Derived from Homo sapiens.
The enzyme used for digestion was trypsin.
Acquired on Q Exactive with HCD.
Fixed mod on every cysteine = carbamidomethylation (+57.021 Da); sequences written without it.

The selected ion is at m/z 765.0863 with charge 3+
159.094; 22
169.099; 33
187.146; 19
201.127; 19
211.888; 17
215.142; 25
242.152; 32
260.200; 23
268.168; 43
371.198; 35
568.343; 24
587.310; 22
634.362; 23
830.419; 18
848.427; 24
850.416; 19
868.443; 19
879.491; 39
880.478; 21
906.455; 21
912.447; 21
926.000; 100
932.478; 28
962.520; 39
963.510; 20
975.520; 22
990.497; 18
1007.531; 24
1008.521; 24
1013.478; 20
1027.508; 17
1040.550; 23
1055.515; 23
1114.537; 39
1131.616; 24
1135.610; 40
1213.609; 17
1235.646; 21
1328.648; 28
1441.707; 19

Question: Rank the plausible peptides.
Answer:
- LTSKEEELKDIQNMNFLLK | 0.99

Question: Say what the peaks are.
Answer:
mz,ion
879.491,y7
932.478,y15^2
215.142,b2
1008.521,b17-18^2
1007.531,y8
1040.550,b9-18
260.200,y2
587.310,b10^2
1235.646,y10
187.146,y3^2
830.419,b14^2
990.497,y8-17

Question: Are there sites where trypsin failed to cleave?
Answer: Yes, 2; the enzyme did not cut after K4 and K9.

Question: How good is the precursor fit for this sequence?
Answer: Against the calculated m/z of 765.0751, the error is +14.6 ppm.

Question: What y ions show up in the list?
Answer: y2, y3, y7, y8, y10 and y15.